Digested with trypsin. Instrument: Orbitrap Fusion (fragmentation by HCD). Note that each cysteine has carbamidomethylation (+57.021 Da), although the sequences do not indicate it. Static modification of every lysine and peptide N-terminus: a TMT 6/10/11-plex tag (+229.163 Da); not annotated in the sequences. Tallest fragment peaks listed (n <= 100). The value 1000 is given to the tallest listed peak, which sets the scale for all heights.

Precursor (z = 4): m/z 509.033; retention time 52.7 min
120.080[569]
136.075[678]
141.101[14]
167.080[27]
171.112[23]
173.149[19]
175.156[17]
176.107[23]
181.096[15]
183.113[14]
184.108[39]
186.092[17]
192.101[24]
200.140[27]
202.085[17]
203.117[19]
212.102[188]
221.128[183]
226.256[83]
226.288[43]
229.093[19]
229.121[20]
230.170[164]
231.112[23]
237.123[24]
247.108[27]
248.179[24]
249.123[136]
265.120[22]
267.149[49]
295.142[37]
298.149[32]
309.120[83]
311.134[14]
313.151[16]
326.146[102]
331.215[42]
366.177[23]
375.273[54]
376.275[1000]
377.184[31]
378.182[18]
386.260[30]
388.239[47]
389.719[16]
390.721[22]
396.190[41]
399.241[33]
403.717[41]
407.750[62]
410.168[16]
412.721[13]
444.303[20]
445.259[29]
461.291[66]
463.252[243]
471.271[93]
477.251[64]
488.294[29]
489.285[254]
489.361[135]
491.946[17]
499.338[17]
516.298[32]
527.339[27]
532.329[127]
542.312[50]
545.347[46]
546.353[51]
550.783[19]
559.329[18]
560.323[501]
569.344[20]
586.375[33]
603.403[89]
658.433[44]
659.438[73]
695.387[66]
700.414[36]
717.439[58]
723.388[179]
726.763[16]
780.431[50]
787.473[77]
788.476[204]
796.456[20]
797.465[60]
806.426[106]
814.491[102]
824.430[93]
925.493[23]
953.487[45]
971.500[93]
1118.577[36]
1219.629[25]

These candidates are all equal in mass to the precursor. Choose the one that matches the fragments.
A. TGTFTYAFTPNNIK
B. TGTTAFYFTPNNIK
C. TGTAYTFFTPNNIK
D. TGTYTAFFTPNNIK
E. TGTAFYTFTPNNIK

C, that is, TGTAYTFFTPNNIK.

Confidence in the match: secure, 99%
Peak assignments: y1 (376.28), y2 (489.36), y3 (603.40), y4 (717.44), y5 (814.49), y5++ (407.75), b1 (331.22), b2 (388.24), b3 (489.29), b4 (560.32), b5 (723.39), b6 (824.43), b7 (971.50), b8 (1118.58), b9 (1219.63), y3-NH3 (586.38), y4-NH3 (700.41), y5-NH3 (797.47), y5-NH3++ (399.24), b3-H2O (471.27), b4-H2O (542.31), b6-H2O (806.43), b7-H2O (953.49), a3 (461.29), a4 (532.33), a5 (695.39), internal PN-CO (184.11), internal PN (212.10), internal TF-CO (221.13), internal NN (229.09), internal TF-H2O (231.11), internal YT-CO (237.12), internal YT-H2O (247.11), internal TF (249.12), internal YT (265.12), internal FF-CO (267.15), internal FF (295.14), internal TPN (313.15), internal PNN (326.15), internal TFF-H2O (378.18), internal TFF (396.19), imm F (120.08), imm Y (136.08), intact tag (230.17)